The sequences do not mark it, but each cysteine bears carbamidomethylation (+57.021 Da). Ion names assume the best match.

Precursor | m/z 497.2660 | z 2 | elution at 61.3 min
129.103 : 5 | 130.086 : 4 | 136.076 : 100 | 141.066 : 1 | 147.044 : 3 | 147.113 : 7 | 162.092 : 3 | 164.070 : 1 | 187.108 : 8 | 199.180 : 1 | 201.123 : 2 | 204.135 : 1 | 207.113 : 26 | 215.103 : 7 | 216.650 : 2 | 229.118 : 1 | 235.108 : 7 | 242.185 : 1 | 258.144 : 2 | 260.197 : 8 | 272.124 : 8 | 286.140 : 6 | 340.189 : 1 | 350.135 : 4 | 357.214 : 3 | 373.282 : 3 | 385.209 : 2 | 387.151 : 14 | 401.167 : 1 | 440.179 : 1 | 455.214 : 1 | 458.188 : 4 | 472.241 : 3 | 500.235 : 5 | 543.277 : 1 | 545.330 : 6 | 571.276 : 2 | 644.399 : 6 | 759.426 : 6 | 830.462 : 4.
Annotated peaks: y1 +K = 147.113 | y2 +I = 260.197 | y3 +I = 373.282 | y5 +GD = 545.330 | y6 +V = 644.399 | y7 +D = 759.426 | y8 +A = 830.462 | b2 +YA = 235.108 | b3 +D = 350.135 | y1-H2O = 129.103 | y1-NH3 = 130.086 | y2-H2O = 242.185 | a2 = 207.113 | internal DV-CO = 187.108 | internal DI-CO = 201.123 | internal DV = 215.103 | internal DI = 229.118 | internal DVG = 272.124 | internal ADV = 286.140 | internal VGDI = 385.209 | internal DVGD = 387.151 | imm. Y = 136.076
Rank 1: YADVGDIIK [0.99]
Calculated mass: 992.5179 Da
Share of listed intensity explained: 86%
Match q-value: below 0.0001
Protein's organism: Proteus mirabilis
Neutral mass: 992.517 Da
Residues whose order the peaks leave open: G5-D6

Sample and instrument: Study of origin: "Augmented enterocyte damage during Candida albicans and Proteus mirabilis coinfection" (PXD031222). The study's record names Candida albicans and Proteus mirabilis HI4320. The proteins underwent trypsin digestion. What were the spectra measured on? Q Exactive HF.